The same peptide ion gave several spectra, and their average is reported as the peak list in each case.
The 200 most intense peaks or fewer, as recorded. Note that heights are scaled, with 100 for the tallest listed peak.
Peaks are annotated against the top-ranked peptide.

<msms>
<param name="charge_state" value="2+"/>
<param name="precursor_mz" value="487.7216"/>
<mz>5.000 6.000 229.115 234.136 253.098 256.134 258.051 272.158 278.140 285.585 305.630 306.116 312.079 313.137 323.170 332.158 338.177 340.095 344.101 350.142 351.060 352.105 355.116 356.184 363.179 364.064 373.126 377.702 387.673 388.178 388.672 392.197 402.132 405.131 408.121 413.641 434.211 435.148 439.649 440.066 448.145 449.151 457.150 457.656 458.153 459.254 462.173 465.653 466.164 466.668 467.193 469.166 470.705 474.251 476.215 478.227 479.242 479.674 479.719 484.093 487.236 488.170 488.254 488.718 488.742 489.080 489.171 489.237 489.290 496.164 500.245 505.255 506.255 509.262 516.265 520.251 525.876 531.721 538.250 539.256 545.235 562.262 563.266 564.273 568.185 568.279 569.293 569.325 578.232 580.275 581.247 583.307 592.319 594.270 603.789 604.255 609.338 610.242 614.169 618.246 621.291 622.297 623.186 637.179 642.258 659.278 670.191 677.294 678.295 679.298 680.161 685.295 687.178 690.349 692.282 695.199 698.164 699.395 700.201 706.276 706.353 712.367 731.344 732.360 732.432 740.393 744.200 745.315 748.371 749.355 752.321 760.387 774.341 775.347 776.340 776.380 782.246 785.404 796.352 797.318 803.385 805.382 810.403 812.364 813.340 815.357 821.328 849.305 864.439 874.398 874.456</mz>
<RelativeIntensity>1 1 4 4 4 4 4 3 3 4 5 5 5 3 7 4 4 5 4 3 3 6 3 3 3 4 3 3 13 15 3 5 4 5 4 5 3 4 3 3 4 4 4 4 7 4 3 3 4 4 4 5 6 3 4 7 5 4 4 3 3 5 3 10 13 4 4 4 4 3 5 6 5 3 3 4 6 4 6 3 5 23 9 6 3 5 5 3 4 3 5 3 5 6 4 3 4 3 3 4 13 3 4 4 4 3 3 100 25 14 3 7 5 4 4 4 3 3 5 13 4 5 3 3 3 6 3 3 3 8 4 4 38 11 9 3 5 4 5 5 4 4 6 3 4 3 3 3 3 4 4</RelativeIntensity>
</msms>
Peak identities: y3 at 363.179 | y8++ at 387.673 | y4 at 434.211 | y5 at 505.255 | y6-NH3 at 545.235 | y6 at 562.262 | y6 M+1 at 563.266 | y6 M+2 at 564.273 | y7 at 677.294 | y7 M+1 at 678.295 | y7 M+2 at 679.298 | y8 at 774.341 | y8 M+1 at 775.347 | y8 M+2 at 776.340
Possible identities:
* AEPN[Deamidated]GAAMGR 0.90
PTMs: deamidation on N4
Matched intensity: 31%
Bonds covered: 6 of 9

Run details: This sample is of Zea mays origin. The spectra were recorded with CID fragmentation.